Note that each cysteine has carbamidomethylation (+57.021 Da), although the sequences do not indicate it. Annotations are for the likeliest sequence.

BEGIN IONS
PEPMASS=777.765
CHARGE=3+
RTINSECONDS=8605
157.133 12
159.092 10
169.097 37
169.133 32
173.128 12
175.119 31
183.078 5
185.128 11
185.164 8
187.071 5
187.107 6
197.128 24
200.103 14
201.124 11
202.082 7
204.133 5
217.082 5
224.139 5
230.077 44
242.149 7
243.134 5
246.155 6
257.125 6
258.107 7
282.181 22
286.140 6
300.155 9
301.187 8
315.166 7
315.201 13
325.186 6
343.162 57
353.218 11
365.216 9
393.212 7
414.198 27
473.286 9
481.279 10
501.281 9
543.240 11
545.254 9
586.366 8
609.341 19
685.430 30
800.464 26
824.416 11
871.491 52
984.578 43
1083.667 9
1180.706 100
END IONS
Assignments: 175.119 = y1+ +R; 473.286 = y4+ +NAL; 586.366 = y5+ +L; 685.430 = y6+ +V; 800.464 = y7+ +D; 871.491 = y8+ +A; 984.578 = y9+ +I; 1180.706 = y11+ +PV; 230.077 = b2+ +ND; 343.162 = b3+ +L; 414.198 = b4+ +A; 543.240 = b5+ +E; 824.416 = b8+ +PAI; 202.082 = a2+; 315.166 = a3+; 157.133 = int(LA-CO); 169.097 = int(PA); 169.133 = int(PV-CO); 185.128 = int(LA); 187.071 = int(AD); 197.128 = int(PV); 200.103 = int(AQ); 257.125 = int(QQ); 282.181 = int(PAI); 286.140 = int(ADV); 300.155 = int(DLA); 325.186 = int(QPV); 353.218 = int(PAIA); 481.279 = int(PAIAQ)
Candidates: {"NDLAEPAIAQQPVIADVLNALR": "90%"}
Formula: C102H171N29O33
Intensity explained: 79%
Bonds covered: 13 of 21
Observed mass: 2330.273 Da

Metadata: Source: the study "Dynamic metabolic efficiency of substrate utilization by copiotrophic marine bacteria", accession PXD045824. The study's record names Alteromonas macleodii and Ruegeria pomeroyi DSS-3. Conditions of this sample: strain: DSS-3; material: cells; medium: acetate. Cleavage enzyme: trypsin. Instrument used: Orbitrap Fusion.